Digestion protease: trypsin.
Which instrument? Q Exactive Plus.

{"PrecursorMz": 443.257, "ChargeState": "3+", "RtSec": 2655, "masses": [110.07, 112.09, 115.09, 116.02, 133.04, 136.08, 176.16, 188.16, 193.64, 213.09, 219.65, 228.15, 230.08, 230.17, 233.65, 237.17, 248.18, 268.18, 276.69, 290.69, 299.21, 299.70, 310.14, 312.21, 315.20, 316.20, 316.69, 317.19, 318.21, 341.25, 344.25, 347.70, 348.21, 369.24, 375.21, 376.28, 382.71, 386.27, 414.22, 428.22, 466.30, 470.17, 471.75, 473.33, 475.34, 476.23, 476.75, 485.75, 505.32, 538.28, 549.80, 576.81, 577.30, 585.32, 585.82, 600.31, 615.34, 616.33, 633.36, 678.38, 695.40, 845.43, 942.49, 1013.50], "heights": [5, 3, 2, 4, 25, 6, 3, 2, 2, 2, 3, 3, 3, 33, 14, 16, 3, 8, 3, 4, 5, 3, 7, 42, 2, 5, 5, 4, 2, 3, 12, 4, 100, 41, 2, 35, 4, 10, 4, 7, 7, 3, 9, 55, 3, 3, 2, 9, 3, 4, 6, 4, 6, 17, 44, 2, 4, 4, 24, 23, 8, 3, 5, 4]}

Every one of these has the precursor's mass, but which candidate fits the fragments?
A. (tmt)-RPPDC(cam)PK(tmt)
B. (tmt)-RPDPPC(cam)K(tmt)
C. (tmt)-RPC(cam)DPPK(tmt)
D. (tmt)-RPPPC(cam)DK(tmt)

It is A, (tmt)-RPPDC(cam)PK(tmt).

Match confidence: high
Ion assignments:
b4²⁺	348.21
y2	473.33
y1	376.28
tag ion	230.17
immonium C(cam)	133.04
y3	633.36
b4-NH3	678.38
y2²⁺	237.17
b2-NH3²⁺	233.65
b1	386.27
y6²⁺	471.75
b4	695.40
b2-NH3	466.30
int. PPD	310.14
b5²⁺	428.22
y6	942.49
y5-H2O²⁺	414.22
y3-NH3	616.33
b3²⁺	290.69
y3²⁺	317.19
immonium R-NH3	112.09
int. PPDC(cam)	470.17
y5	845.43
b1²⁺	193.64
b6²⁺	476.75
int. PD	213.09